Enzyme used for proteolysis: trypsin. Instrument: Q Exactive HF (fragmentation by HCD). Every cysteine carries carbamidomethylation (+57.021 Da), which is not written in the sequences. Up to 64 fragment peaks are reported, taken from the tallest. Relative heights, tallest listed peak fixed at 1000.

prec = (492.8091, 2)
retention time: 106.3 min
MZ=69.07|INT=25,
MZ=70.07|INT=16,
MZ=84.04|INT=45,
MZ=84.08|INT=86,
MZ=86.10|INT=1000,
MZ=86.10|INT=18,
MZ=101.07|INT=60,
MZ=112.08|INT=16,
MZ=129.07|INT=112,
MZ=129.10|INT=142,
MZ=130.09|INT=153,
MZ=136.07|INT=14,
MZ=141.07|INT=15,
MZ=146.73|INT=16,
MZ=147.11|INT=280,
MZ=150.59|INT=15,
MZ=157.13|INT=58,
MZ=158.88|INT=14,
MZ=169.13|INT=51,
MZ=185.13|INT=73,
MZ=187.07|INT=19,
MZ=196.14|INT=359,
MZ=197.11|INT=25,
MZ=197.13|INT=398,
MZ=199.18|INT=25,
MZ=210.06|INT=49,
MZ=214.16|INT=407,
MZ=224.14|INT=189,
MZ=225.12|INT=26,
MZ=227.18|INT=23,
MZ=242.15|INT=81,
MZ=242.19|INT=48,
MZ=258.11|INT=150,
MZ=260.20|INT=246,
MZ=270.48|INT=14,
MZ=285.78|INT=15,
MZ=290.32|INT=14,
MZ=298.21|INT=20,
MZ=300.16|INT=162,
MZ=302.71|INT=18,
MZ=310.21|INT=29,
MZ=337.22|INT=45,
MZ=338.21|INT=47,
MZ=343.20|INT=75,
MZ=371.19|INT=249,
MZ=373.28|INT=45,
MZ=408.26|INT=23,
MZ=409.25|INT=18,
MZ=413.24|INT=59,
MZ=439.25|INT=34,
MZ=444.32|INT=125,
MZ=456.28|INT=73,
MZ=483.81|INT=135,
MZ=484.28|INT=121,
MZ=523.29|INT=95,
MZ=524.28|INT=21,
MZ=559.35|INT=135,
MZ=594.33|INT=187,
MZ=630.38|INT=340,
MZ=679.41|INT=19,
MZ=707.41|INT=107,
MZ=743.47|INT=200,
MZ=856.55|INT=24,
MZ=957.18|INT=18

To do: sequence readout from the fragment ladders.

Precursor neutral mass is 983.604 Da (m/z 492.8091, charge state 2+).

Stepping through the y ions from the C-terminus, beginning from water plus a proton (19.018):
y1 147.11: +128.09 = K
y2 260.20: +113.09 = L/I
y3 373.28: +113.08 = L/I
y4 444.32: +71.04 = A
y5 559.35: +115.03 = D
y6 630.38: +71.03 = A
y7 743.47: +113.09 = L/I
y8 856.55: +113.08 = L/I
MH+ - last y ion: 128.06 = Q

Answer: the peptide is QIIADALLK, with calculated mass 983.602 Da. The ladders do not distinguish L from I.

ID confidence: 99%
Ion assignments: 86.10 imm(L/I); 214.16 a2+; 630.38 y6+; 147.11 y1+; 371.19 int(IADA); 260.20 y2+; 743.47 y7+; 224.14 b2-H2O+; 594.33 b6-H2O+; 300.16 int(IAD); 130.09 y1-NH3+; 258.11 int(ADA); 129.10 y1-H2O+; 559.35 y5+; 483.81 p-H2O++; 444.32 y4+; 707.41 b7-H2O+; 523.29 b5-H2O+; 84.08 imm(K-NH3); 242.15 b2+; 185.13 int(IA); 101.07 a1+; 413.24 int(IIAD); 157.13 int(IA-CO); 242.19 y2-H2O+; 338.21 b3-NH3+; 84.04 imm(Q-NH3); 337.22 b3-H2O+; 373.28 y3+; 225.12 b2-NH3+; 199.18 int(II-CO); 856.55 y8+; 408.26 b4-H2O+; 227.18 int(II); 524.28 b5-NH3+; 298.21 int(IIA); 187.07 int(AD); 409.25 b4-NH3+